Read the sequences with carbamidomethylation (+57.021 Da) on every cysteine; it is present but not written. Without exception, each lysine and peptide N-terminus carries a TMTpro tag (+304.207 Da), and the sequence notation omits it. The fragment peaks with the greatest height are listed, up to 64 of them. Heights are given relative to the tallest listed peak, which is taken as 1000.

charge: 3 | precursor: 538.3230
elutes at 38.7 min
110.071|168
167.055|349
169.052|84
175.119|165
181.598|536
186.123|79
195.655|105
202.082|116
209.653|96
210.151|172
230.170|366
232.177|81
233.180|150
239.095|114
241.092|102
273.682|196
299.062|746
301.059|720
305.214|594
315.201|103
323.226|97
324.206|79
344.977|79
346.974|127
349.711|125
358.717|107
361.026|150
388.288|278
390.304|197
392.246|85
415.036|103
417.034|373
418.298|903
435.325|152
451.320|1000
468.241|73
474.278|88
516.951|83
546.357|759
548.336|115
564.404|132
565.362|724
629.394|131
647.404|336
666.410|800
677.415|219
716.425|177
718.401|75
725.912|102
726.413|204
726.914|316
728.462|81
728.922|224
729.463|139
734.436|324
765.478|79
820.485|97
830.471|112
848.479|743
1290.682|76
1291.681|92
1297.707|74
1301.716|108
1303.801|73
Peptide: IQTSNVTNK
P(correct): 0.99
Alternative assignments: none in contention
Mods: only the fixed ones; Chemical formula: C57[13C]14H123N15[15N]4O22; Bond coverage: 8 of 8; Protein: RNA-binding protein Raly (Raly, Q64012); Taxon: Mus musculus; Measured neutral mass: 1611.947 Da; Residues whose order the peaks leave open: none
Marked peaks: 202.08 is int. SN; 305.21 is intact tag; 390.30 is a1; 418.30 is b1; 451.32 is y1; 546.36 is b2; 548.34 is y2-17; 565.36 is y2; 629.39 is b3-18; 647.40 is b3; 666.41 is y3; 716.43 is b4-18; 734.44 is b4; 765.48 is y4; 820.49 is a5; 830.47 is b5-18; 848.48 is b5

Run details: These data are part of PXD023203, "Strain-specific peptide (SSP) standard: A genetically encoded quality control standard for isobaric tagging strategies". Origin (species): Mus musculus. Peptides were produced with trypsin as the protease. MS instrument: Orbitrap Eclipse | fragmentation: HCD.